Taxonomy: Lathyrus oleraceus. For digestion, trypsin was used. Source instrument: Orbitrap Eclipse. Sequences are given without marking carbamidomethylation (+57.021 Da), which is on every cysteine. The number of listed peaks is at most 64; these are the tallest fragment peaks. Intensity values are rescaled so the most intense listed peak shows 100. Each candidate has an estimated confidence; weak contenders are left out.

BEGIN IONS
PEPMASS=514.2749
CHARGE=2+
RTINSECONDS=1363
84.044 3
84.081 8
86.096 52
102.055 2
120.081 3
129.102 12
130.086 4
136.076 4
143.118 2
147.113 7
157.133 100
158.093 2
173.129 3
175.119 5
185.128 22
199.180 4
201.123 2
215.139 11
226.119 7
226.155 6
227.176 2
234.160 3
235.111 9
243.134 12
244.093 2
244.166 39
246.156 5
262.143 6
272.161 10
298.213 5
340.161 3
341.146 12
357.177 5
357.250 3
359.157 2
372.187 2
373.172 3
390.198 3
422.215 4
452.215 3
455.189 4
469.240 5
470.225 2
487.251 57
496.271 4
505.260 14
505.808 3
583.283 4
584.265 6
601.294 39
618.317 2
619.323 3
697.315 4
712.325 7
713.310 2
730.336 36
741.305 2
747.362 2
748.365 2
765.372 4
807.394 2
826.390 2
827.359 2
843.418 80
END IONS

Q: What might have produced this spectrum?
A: AILENPQDK - confident, 99%

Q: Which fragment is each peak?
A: 157.133 a2; 843.418 y7; 487.251 y4; 86.096 Imm-L/I; 601.294 y5; 730.336 y6; 185.128 b2; 341.146 int. ENP; 129.102 y1-H2O; 243.134 int. LE; 215.139 int. LE-CO; 84.081 Imm-K-NH3; 226.119 int. PQ; 147.113 y1; 712.325 y6-H2O; 584.265 y5-NH3; 298.213 b3; 357.177 int. LEN; 469.240 y4-H2O; 455.189 int. NPQD; 130.086 y1-NH3; 199.180 int. IL-CO; 583.283 y5-H2O; 422.215 y7++; 84.044 Imm-E-H2O; 340.161 int. NPQ; 390.198 y3; 373.172 y3-NH3; 826.390 y7-NH3; 470.225 y4-NH3; 244.093 int. EN; 227.176 int. IL; 713.310 y6-NH3; 372.187 y3-H2O; 102.055 Imm-E